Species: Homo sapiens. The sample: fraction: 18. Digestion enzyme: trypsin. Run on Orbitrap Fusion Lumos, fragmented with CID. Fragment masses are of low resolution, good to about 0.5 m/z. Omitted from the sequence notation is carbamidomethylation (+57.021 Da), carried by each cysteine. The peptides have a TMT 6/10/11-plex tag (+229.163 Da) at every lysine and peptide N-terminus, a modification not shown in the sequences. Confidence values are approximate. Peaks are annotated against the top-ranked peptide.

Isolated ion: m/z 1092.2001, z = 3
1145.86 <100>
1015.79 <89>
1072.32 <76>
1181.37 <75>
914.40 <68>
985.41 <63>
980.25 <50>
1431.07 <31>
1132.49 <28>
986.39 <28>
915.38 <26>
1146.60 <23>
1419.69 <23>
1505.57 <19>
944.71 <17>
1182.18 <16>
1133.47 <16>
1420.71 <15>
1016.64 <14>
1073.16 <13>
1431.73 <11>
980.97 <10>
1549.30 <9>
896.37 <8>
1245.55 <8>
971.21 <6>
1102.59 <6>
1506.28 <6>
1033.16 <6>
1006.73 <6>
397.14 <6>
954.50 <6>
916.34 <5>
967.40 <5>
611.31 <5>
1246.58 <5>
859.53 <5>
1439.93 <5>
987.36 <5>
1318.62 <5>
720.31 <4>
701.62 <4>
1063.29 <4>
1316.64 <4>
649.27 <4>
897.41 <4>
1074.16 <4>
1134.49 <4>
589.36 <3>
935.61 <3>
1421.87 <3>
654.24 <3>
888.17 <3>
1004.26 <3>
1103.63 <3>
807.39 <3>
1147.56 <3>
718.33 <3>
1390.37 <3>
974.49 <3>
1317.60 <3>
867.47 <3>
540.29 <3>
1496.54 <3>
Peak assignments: 397.14 = y3 +MSC, 654.24 = y6 +GTV, 914.40 = y8 +PY, 985.41 = y9 +A, 1132.49 = y10 +F, 1245.55 = y11 +L, 1316.64 = y12 +A, 589.36 = b3 +IFV, 859.53 = b6 +GNV, 974.49 = b7 +D, 1102.59 = b9 +GA, 1318.62 = b11 +DT, 1419.69 = b12 +T, 888.17 = b15^2+ +PEE, 944.71 = b16^2+ +L, 980.25 = b17^2+ +A, 1015.79 = b18^2+ +A, 1072.32 = b19^2+ +L, 1145.86 = b20^2+ +F, 1181.37 = b21^2+ +A, 1390.37 = b25^2+, 1439.93 = b26^2+ +V, 1505.57 = b27^2+ +M, 896.37 = y8-18, 967.40 = y9-18, 935.61 = b16-18^2+, 1431.07 = b26-18^2+, 897.41 = y8-18 13C, 915.38 = y8 13C, 986.39 = y9 13C, 1103.63 = b9 13C, 1133.47 = y10 13C, 1246.58 = y11 13C, 1317.60 = y12 13C, 1420.71 = b12 13C
Best candidate: IFVGNVDGADTTPEELAALFAPYGTVMSC
Est. probability: 90%
Competing matches: none
Mods: only the fixed ones
Molecular formula: C143[13C]4H225N32[15N]O47S2
Calculated mass: 3273.5777 Da
Matched intensity: 81%
Bond coverage: 17 of 28
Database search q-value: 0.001
Residues whose order the peaks leave open: I1-V3, G4-V6, G8-A9, D10-T11, P13-E15, P22-Y23, G24-T25, S28-C29